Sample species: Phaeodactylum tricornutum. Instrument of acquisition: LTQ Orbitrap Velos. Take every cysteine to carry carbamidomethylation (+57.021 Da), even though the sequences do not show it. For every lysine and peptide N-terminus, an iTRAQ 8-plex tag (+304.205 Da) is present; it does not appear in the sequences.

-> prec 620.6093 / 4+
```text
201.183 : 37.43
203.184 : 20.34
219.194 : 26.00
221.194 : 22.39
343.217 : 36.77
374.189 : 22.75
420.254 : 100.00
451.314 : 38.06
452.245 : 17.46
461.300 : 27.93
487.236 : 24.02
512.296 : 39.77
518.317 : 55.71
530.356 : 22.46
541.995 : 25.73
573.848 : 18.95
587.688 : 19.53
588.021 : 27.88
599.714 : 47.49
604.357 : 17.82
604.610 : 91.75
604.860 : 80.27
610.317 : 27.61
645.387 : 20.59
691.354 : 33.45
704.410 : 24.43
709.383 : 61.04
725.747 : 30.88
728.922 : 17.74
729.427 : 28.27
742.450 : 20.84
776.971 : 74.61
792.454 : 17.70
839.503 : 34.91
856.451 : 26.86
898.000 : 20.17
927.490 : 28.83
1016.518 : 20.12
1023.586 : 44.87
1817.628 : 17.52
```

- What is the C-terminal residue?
  Lysine (K)

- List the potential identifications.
  M(ox)TGVFAPKPSPGPHK
Probability correct: 99%
Competing matches: n/a

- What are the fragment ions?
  [(420.254, "y5 2+"), (604.610, "precursor-CH4SO 4+"), (604.860, "precursor-CH4SO 4+ isotope"), (776.971, "y9 2+"), (709.383, "b4"), (518.317, "y9 3+"), (1023.586, "y7"), (512.296, "y7 2+"), (451.314, "y1"), (343.217, "y3 2+"), (839.503, "y5"), (927.490, "b6"), (729.427, "b8 2+ isotope"), (610.317, "b3"), (856.451, "b5"), (541.995, "y10 3+"), (530.356, "internal PK"), (742.450, "y4"), (645.387, "b4-CH4SO"), (898.000, "b12 2+"), (728.922, "b8 2+"), (792.454, "b5-CH4SO"), (452.245, "b1")]

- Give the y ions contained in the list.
  y1, y3, y4, y5, y7, y9 and y10.